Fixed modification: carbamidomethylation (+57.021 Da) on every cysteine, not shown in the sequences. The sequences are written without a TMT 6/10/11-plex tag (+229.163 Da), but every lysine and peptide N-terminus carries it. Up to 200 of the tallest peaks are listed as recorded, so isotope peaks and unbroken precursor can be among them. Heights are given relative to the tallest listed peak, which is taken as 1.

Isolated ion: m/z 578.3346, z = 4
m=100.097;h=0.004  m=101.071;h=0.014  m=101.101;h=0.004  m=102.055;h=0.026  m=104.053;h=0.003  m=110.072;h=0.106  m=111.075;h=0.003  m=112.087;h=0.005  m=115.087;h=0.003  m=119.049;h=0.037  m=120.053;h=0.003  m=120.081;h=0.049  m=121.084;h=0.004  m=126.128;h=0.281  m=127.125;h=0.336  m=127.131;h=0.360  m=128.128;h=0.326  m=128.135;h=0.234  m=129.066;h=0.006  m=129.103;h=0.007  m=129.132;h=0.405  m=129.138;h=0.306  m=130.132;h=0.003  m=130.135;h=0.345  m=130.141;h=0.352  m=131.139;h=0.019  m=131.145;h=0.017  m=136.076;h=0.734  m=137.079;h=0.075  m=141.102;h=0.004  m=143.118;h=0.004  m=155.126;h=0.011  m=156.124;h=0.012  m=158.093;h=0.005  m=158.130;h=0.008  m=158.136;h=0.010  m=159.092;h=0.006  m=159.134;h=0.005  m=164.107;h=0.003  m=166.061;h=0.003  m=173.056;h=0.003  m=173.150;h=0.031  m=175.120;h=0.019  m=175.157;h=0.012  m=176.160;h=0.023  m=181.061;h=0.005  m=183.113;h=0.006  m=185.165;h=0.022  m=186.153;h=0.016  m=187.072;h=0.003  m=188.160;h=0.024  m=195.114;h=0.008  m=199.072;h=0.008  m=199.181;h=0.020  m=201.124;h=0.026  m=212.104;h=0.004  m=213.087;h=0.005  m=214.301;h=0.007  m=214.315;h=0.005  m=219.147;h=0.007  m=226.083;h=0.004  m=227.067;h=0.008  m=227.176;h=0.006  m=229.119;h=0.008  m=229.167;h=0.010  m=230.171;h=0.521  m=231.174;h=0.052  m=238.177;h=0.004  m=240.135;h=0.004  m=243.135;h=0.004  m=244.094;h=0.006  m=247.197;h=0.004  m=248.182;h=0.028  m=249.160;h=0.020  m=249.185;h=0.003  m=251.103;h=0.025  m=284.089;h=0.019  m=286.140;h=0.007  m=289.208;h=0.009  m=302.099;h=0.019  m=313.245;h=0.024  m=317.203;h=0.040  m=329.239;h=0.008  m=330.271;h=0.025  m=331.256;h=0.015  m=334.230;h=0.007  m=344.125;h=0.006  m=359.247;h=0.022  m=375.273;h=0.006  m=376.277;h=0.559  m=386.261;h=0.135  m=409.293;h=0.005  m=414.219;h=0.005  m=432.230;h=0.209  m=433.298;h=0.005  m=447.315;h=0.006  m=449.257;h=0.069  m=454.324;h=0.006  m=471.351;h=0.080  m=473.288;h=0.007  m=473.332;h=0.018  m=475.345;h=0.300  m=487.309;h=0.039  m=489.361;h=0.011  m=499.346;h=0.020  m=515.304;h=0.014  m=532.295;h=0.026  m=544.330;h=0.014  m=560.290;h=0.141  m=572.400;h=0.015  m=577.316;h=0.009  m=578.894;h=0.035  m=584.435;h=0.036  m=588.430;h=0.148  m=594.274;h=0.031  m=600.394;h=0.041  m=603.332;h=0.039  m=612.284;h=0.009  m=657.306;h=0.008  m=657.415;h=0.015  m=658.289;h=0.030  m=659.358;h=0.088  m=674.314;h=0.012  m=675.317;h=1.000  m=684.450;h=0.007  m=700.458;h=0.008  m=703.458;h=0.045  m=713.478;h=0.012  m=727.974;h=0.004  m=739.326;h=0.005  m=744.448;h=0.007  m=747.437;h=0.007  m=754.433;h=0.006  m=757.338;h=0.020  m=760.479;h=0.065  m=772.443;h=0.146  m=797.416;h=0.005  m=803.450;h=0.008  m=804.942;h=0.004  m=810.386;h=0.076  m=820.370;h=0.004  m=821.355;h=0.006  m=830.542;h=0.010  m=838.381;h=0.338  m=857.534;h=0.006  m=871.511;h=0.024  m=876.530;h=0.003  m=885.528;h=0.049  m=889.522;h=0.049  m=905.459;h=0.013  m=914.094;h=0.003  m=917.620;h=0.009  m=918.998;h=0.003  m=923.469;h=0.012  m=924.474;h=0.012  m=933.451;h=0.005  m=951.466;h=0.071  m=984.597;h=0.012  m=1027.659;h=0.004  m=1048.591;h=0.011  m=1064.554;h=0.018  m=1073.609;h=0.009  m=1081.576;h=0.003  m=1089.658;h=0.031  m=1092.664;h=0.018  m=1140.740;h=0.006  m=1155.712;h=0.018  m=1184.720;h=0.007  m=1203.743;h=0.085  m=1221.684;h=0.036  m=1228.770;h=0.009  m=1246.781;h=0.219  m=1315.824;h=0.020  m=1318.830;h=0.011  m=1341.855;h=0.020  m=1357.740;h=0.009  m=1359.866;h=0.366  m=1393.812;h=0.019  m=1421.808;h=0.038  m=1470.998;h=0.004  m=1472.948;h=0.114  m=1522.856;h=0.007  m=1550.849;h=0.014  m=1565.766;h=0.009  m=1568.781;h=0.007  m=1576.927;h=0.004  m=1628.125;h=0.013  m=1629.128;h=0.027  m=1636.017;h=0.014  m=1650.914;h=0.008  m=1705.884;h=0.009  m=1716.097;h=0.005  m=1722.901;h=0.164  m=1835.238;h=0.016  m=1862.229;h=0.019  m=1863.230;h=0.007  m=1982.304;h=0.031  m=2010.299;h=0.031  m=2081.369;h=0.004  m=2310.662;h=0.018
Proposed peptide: SDQDYILKEGDLVK (99%)
Mods: only the fixed ones; Molecular formula: C95[13C]12H175N20[15N]3O32; Theoretical neutral mass: 2309.3087 Da; Matched intensity: 82%; Bond coverage: 13 of 13; Precursor neutral mass: 2309.309 Da; Residues whose order the peaks leave open: none
Explained peaks: 675.317 b4, 136.076 immonium Y, 376.277 y1, 230.171 intact tag, 129.132 tag reporter, 1359.866 y8, 127.131 tag reporter, 130.141 tag reporter, 130.135 tag reporter, 838.381 b5, 127.125 tag reporter, 128.128 tag reporter, 129.138 tag reporter, 475.345 y2, 126.128 tag reporter, 128.135 tag reporter, 1246.781 y7, 432.230 b2, 1722.901 b11, 588.430 y3, 560.290 b3, 1472.948 y9, 659.358 int KEGD, 471.351 int LK, 810.386 a5, 137.079 immonium Y 13C, 951.466 b6, 760.479 y5, 231.174 intact tag 13C, 889.522 y6, 703.458 y4, 600.394 int LKE, 317.203 b1, 487.309 int KE, 1421.808 b8, 584.435 int ILK, 658.289 b4-NH3, 102.055 immonium E, 532.295 a3, 201.124 int DL-CO, 871.511 y6-H2O, 359.247 y1-NH3, 199.181 int IL-CO, 1341.855 y8-H2O, 1393.812 a8, 284.089 int EGD-H2O, 302.099 int EGD, 131.139 tag reporter, 1064.554 b7, 131.145 tag reporter, 657.415 int LKEG, 1550.849 b9, 544.330 int KEG, 1636.017 y10, 101.071 immonium Q, 713.478 int ILKE, 924.474 a6 13C, 923.469 a6, 1228.770 y7-H2O, 1705.884 b11-NH3, 289.208 a1, 657.306 b4-H2O, 229.119 int DL, 286.140 int GDL, 1522.856 a9, 821.355 b5-NH3, 244.094 int DQ, 227.176 int IL, 414.219 b2-H2O, 933.451 b6-H2O, 238.177 y2++, 727.974 y9-H2O++, 820.370 b5-H2O, 130.132 tag reporter, 173.056 int GD, 187.072 int EG

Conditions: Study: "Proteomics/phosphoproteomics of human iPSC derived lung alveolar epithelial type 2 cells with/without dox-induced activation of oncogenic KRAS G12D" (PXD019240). Organism(s): Homo sapiens. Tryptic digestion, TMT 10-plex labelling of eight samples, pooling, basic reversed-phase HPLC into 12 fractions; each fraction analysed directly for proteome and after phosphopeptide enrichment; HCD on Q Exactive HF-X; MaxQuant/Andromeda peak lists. Experimental condition: strain: iPSC line with NKX2-1 GFP and SFTPC tdTomato reporters; material: iPSC-derived alveolar epithelial type 2 cells; genotype: doxycycline-inducible KRAS G12D in AAVS1; extract: whole proteome; tmt mix: doxycycline vs vehicle. The protease used was trypsin. Which instrument? Q Exactive HF-X. Fragment m/z values are singly charged equivalents where a charge could be assigned, and as recorded otherwise.